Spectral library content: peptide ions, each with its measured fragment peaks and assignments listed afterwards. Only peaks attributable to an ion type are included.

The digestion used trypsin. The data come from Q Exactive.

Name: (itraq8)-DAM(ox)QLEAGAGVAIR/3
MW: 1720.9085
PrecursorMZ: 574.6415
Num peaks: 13
101.0710 343 imm(Q)
158.0920 223 y1-NH3
175.1183 999 y1
305.2100 355 cleaved tag
392.2384 552 a1
420.2348 536 b1
491.2710 630 b2
515.3282 219 y5
638.3063 270 b3
643.3849 431 y7
714.4230 448 y8
766.3641 512 b4
843.4634 486 y9
Confidence: 99%

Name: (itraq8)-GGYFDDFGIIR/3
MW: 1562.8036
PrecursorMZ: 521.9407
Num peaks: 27
112.0866 33 imm(R-NH3)
136.0753 999 imm(Y)
158.0922 82 y1-NH3
175.1184 537 y1
235.1071 169 int(FD-CO)
263.1022 155 int(FD)
271.1737 149 y2-NH3
288.2019 145 y2
318.1815 32 int(FGI)
320.1232 79 int(DFG)
362.2304 315 b1
378.1279 74 int(FDD)
391.2582 95 a2
401.2865 56 y3
419.2506 873 b2
435.1511 89 int(DDFG)
458.3067 674 y4
554.3192 559 a3
582.3144 628 b3
605.3757 511 y5
701.3846 30 a4
720.4023 256 y6
729.3859 61 b4
835.4266 266 y7
844.4080 57 b5
959.4364 117 b6
982.4910 59 y8
Confidence: 99%

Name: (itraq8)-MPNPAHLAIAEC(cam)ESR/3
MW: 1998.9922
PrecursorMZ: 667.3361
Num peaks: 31
104.0533 17 imm(M)
110.0714 999 imm(H)
133.0426 32 imm(C(cam))
158.0923 36 y1-NH3
175.1190 108 y1
185.1281 19 int(LA)
212.1028 152 int(PN)
223.1544 79 int(HL-CO)
251.1495 77 int(HL)
262.1501 93 y2
290.0785 28 int(EC(cam))
305.2093 75 cleaved tag
322.1860 40 int(AHL)
408.2583 76 a1
436.2485 467 b1
476.7487 148 b6 2+
533.2950 34 b7 2+
534.1987 18 y4-NH3
551.2230 58 y4
568.8109 35 b8 2+
593.2799 21 y10 2+
647.3431 312 b3
680.2628 20 y5
751.3029 124 y6
787.4392 67 a5
815.4327 249 b5
864.3834 136 y7
935.4241 294 y8
1048.5066 203 y9
1185.5662 90 y10
1353.6420 16 y12
Confidence: 99%

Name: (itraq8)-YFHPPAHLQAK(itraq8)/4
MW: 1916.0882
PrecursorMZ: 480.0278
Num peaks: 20
101.0709 39 imm(Q)
110.0712 999 imm(H)
136.0751 26 imm(Y)
251.1483 26 int(HL)
266.1490 67 int(PPA)
306.1542 25 int(PAH)
376.7006 29 b3 2+
403.2071 78 int(HPPA)
440.2750 37 a1
450.7751 22 y5 2+
451.3148 145 y1
468.2698 228 b1
509.2729 75 b6 2+
522.3478 96 y2
577.7995 27 b7 2+
583.3511 27 y8 2+
587.3424 98 a2
615.3409 141 b2
724.3990 28 a3
752.3969 64 b3
Confidence: 99%

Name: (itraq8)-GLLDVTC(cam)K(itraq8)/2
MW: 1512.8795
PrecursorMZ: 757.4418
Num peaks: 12
305.2086 311 cleaved tag
362.2286 760 b1
447.3194 347 a2
451.3138 724 y1
475.3136 671 b2
588.3957 260 b3
703.4232 999 b4
712.3907 273 y3
802.4863 362 b5
811.4542 286 y4
926.4824 123 y5
1039.5573 128 y6
Confidence: 99%